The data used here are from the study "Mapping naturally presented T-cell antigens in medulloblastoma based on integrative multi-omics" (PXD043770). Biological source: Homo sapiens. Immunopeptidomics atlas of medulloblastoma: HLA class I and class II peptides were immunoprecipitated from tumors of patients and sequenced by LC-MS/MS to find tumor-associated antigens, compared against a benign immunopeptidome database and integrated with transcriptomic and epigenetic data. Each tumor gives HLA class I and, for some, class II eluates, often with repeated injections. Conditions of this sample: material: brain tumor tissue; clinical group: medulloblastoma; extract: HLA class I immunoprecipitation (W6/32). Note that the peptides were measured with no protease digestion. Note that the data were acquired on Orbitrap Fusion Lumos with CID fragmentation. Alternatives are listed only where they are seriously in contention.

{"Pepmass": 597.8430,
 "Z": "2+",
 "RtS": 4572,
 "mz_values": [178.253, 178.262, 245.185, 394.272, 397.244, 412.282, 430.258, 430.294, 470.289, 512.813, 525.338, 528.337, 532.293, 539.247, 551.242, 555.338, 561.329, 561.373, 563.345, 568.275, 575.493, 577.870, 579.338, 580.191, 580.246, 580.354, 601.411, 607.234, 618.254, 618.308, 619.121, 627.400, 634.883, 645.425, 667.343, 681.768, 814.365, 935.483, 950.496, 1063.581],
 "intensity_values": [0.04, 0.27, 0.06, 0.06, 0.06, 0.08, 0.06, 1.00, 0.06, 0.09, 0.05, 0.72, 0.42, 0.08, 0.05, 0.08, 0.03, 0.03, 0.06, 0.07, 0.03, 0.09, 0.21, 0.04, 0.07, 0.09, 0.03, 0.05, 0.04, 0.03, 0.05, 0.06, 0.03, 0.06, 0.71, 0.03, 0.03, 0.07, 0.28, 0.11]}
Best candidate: KYFEVPSVLL [0.90]
Modifications: none
Elemental formula: C59H91N11O15
Explained intensity: 47%
Bond coverage: 4 of 9
From protein: Actin-related protein 10 (ACTR10, Q9NZ32)
Measured neutral mass: 1193.671 Da
Order not shown by the fragments: K1-E4, P6-V8
Marked peaks:
y2: 245.185
int. PSVL: 397.244
y5: 528.337
b9^2: 532.293
int. YFEV: 539.247
b4: 568.275
y6: 627.400
b5: 667.343
b8: 950.496
b9: 1063.581